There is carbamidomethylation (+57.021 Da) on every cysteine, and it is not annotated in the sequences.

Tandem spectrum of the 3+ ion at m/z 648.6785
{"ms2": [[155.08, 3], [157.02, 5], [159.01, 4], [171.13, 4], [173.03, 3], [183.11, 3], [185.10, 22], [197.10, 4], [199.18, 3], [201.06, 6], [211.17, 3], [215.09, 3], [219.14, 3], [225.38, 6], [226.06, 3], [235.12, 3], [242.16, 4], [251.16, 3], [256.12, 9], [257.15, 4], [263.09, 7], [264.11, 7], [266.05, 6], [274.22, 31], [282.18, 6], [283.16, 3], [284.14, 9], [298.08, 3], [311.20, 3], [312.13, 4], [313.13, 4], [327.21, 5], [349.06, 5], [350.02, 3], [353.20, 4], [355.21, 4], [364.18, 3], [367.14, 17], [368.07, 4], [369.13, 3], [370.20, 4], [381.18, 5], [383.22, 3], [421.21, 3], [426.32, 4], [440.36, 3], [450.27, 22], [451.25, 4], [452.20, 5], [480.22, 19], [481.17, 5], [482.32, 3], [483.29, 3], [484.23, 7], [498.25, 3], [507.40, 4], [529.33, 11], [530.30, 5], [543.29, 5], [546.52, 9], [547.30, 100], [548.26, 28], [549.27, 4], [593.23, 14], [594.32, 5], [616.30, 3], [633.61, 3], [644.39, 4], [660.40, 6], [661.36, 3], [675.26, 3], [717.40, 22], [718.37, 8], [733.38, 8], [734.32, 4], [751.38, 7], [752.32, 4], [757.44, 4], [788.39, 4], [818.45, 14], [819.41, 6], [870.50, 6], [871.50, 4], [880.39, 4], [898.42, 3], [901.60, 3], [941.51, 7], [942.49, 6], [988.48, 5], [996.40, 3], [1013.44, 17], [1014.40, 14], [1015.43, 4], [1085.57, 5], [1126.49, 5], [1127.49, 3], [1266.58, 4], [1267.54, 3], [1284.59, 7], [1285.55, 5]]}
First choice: DNHLLGTFDLTGIPPAPR[Label:13C(6)15N(4)] (prob. 0.99)
PTMs: a heavy SILAC label on R18; Elemental formula: C81[13C]6H136N20[15N]4O26; Intensity explained: 59%; Bonds covered: 14 of 17; Source protein: Endoplasmic reticulum chaperone BiP (HSPA5, P11021); Species: Homo sapiens; Neutral mass: 1943.014 Da
Peak identities: 185.10 is y1, 264.11 is y2-H2O, 274.22 is y5++, 282.18 is y2, 349.06 is b3-H2O, 353.20 is y3, 367.14 is b3, 368.07 is b3 isotope, 450.27 is y4, 451.25 is y4 isotope, 480.22 is b4, 481.17 is b4 isotope, 529.33 is y5-H2O, 547.30 is y5, 548.26 is y5 isotope, 593.23 is b5, 594.32 is b5 isotope, 660.40 is y6, 661.36 is y6 isotope, 717.40 is y7, 718.37 is y7 isotope, 733.38 is b7-H2O or y14++, 751.38 is b7, 752.32 is b7 isotope, 818.45 is y8, 819.41 is y8 isotope, 898.42 is b8, 1013.44 is b9, 1126.49 is b10, 1127.49 is b10 isotope, 1266.58 is b12-H2O, 1284.59 is b12, 1285.55 is b12 isotope

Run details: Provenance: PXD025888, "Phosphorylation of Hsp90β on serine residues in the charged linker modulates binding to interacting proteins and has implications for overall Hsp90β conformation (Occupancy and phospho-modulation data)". Origin (species): Homo sapiens. Instrument | Orbitrap Fusion. MS2 resolution: low (0.5 m/z tolerance).